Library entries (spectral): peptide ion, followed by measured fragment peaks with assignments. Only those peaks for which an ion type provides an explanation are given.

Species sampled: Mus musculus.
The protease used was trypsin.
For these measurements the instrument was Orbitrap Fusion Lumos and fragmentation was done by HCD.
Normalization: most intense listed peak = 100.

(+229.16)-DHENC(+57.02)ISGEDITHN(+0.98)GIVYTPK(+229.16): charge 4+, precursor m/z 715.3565
133.043 | 5 [imm(C(cam))],
136.075 | 11 [imm(Y)],
230.170 | 15 [cleaved tag],
237.167 | 10 [y2++],
239.113 | 5 [int TH],
241.631 | 8 [b2++],
253.093 | 4 [int HN(+0.98)],
306.153 | 11 [b3++],
310.115 | 3 [int HN(+0.98)G],
345.197 | 24 [b1],
354.169 | 3 [b4-H2O++],
363.174 | 35 [b4++],
376.276 | 26 [y1],
389.130 | 5 [int SGED],
434.677 | 3 [b5-NH3++],
443.190 | 42 [b5++],
473.328 | 100 [y2],
482.256 | 26 [b2],
499.732 | 3 [b6++],
534.243 | 4 [b7-H2O++],
574.376 | 20 [y3],
611.299 | 12 [b3],
629.854 | 5 [y9++],
693.794 | 9 [b10++],
719.429 | 3 [y4-H2O],
725.342 | 13 [b4],
737.440 | 24 [y4],
836.508 | 13 [y5],
857.377 | 4 [a5],
885.372 | 8 [b5],
930.981 | 7 [y15++],
955.414 | 5 [b15++],
998.459 | 9 [b6],
1003.449 | 3 [b16-NH3++],
1006.614 | 13 [y7],
1011.957 | 4 [b16++],
1012.457 | 7 [b16++ isotope],
1121.642 | 14 [y8],
1258.703 | 3 [y9],
1386.579 | 4 [b10]
ID confidence: 0.99

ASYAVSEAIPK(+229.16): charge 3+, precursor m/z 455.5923
136.076 | 15 [imm(Y)],
143.118 | 1 [int AV-CO],
159.076 | 2 [b2],
171.113 | 2 [int AV],
187.108 | 2 [int VS],
199.071 | 2 [int SE-H2O],
201.087 | 1 [int EA],
207.113 | 2 [int YA-CO],
217.082 | 5 [int SE],
223.108 | 2 [int SY-CO],
230.170 | 16 [cleaved tag],
235.108 | 5 [int YA],
237.168 | 24 [y2++],
240.134 | 2 [int AVS-H2O],
251.103 | 4 [int SY],
258.145 | 1 [int AVS],
270.108 | 2 [int SEA-H2O],
288.119 | 8 [int SEA],
304.129 | 13 [b3-H2O],
322.140 | 11 [b3],
359.249 | 1 [y1-NH3],
365.182 | 2 [a4],
375.167 | 2 [b4-H2O],
376.276 | 49 [y1],
387.188 | 2 [int AVSE],
393.177 | 10 [b4],
464.250 | 1 [a5],
473.328 | 100 [y2],
474.235 | 1 [b5-H2O],
492.246 | 1 [b5],
561.268 | 1 [b6-H2O]
ID confidence: 0.99

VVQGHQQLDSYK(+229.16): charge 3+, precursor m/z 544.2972
136.076 | 24 [imm(Y)],
167.093 | 6 [int GH-CO],
171.149 | 81 [a2],
195.088 | 15 [int GH],
199.144 | 20 [b2],
230.170 | 36 [cleaved tag],
266.125 | 11 [int HQ],
323.146 | 29 [int QGH],
376.276 | 100 [y1],
451.205 | 22 [int QGHQ],
493.289 | 5 [a5],
521.284 | 5 [b5],
539.339 | 45 [y2],
626.371 | 78 [y3],
649.341 | 8 [b6],
707.867 | 6 [y10-H2O++],
723.388 | 9 [y4-H2O],
741.398 | 60 [y4],
777.400 | 8 [b7],
836.471 | 5 [y5-H2O],
837.474 | 6 [y5-H2O isotope],
854.481 | 23 [y5],
965.521 | 11 [y6-NH3],
982.539 | 16 [y6],
983.542 | 17 [y6 isotope],
1093.575 | 9 [y7-NH3],
1110.598 | 9 [y7]
ID confidence: 0.99

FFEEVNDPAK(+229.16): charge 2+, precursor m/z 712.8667
120.081 | 24 [imm(F)],
201.124 | 1 [int EV-CO],
214.119 | 1 [int VN],
229.118 | 1 [int EV],
230.170 | 7 [cleaved tag],
231.098 | 2 [int EE-CO],
241.082 | 3 [int EE-H2O],
249.124 | 3 [int FE-CO],
259.093 | 7 [int EE],
267.149 | 28 [a2],
277.119 | 8 [int FE],
295.144 | 15 [b2],
329.146 | 1 [int VND],
340.151 | 2 [int EEV-H2O],
358.161 | 2 [int EEV],
376.276 | 20 [y1],
388.151 | 1 [int FEE-H2O],
406.161 | 6 [int FEE],
424.187 | 7 [b3],
447.313 | 8 [y2],
525.235 | 1 [a4],
526.356 | 2 [y3-H2O],
544.366 | 100 [y3],
553.230 | 4 [b4],
659.393 | 9 [y4],
756.410 | 3 [y5-NH3],
773.436 | 17 [y5],
872.504 | 7 [y6],
1001.547 | 3 [y7],
1130.589 | 2 [y8]
ID confidence: 0.99

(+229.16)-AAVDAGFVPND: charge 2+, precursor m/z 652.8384
120.081 | 14 [imm(F)],
184.108 | 6 [int PN-CO],
212.103 | 27 [int PN],
215.103 | 1 [int VD],
230.077 | 2 [y2-H2O],
230.170 | 7 [cleaved tag],
231.061 | 9 [y2-NH3],
248.088 | 24 [y2],
273.213 | 3 [a1],
301.207 | 10 [b1],
327.130 | 3 [y3-H2O],
328.114 | 20 [y3-NH3],
344.250 | 3 [a2],
345.141 | 50 [y3],
372.245 | 18 [b2],
443.318 | 4 [a3],
444.209 | 1 [y4],
471.313 | 14 [b3],
586.340 | 48 [b4],
629.382 | 2 [a5],
657.377 | 20 [b5],
686.404 | 3 [a6],
714.399 | 100 [b6],
833.472 | 61 [a7],
861.467 | 70 [b7],
932.540 | 8 [a8],
960.535 | 11 [b8]
ID confidence: 0.99